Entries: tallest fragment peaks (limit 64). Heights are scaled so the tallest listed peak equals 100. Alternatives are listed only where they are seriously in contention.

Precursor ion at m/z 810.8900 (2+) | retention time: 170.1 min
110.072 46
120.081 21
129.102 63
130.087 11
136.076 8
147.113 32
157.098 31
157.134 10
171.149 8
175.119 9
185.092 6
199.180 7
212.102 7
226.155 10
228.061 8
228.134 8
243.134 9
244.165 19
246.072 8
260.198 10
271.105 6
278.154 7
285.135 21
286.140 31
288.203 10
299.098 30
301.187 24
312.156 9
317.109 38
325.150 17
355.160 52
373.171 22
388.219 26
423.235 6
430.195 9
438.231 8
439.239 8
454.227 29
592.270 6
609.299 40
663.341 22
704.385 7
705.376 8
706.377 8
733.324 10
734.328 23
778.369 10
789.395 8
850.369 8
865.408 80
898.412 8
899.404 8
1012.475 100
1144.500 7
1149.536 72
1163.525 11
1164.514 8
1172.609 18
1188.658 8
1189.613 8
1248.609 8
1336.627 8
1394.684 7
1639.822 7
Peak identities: 110.072 is H immonium; 120.081 is F immonium; 129.102 is a1; 130.087 is y1-NH3; 147.113 is y1; 157.098 is b1; 226.155 is y2-H2O; 244.165 is y2; 285.135 is int(HF); 286.140 is b2; 301.187 is y3; 355.160 is b3-H2O; 373.171 is b3; 388.219 is y4; 454.227 is b4-H2O; 609.299 is b5; 663.341 is y6; 778.369 is y7; 865.408 is y8; 1012.475 is y9; 1149.536 is y10; 1248.609 is y11
Match: (carb)-IESVHFSDQFSGPK
ID confidence: 99%
Next best: n/a
Mass error: +4.6 ppm; Neutral mass: 1619.765 Da

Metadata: organism=Homo sapiens. Digestion: trypsin. Method used for fragmentation: HCD.